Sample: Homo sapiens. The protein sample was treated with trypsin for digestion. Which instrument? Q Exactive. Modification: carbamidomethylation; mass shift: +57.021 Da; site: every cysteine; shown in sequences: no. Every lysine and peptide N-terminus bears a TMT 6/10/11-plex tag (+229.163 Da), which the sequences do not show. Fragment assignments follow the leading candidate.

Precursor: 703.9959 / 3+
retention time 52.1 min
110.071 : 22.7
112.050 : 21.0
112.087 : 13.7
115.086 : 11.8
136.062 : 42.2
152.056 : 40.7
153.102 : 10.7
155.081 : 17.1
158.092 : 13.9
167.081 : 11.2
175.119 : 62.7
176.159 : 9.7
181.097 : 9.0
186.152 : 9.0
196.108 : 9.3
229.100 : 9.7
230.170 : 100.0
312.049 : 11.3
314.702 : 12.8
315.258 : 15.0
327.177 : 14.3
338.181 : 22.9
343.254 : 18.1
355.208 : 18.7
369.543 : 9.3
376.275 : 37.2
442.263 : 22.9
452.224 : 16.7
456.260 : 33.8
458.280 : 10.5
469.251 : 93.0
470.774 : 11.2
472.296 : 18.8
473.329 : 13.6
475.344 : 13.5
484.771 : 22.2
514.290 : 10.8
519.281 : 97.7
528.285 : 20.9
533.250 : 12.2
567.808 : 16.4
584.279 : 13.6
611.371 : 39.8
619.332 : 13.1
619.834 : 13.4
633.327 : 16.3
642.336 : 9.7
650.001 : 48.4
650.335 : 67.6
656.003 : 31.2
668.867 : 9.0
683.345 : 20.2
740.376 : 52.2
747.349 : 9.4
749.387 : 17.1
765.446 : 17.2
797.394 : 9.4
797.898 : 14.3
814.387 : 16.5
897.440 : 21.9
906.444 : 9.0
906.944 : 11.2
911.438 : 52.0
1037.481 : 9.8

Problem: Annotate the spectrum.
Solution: y_1 +R at 175.119 | y_4 +NPM[Oxidation] at 533.250 | y_6 +VD at 747.349 | b_1 +I at 343.254 | b_2 +E at 472.296 | b_3++ +R at 314.702 | b_6++ +PGE at 456.260 | b_7++ +G at 484.771 | y_1-NH3 at 158.092 | y_3-CH4SO at 355.208 | y_4-CH4SO at 469.251 | y_5-CH4SO at 584.279 | y_6-CH4SO at 683.345 | y_7-CH4SO at 814.387 | y_8-CH4SO at 911.438 | b_3-NH3 at 611.371 | b_5-NH3 at 765.446 | b_8-H3PO4++ at 519.281 | b_9-H3PO4++ at 567.808 | b_10-H3PO4++ at 633.327 | b_12-H3PO4++ at 740.376 | b_13-H3PO4++ at 797.394 | a_1 at 315.258 | immonium R-NH3 at 112.087 | cleaved tag at 230.170 | b_13-H3PO4++ M+1 at 797.898

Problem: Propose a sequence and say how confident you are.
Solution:
1) IERPGEGS[Phospho]PMVDNPM[Oxidation]R | 0.99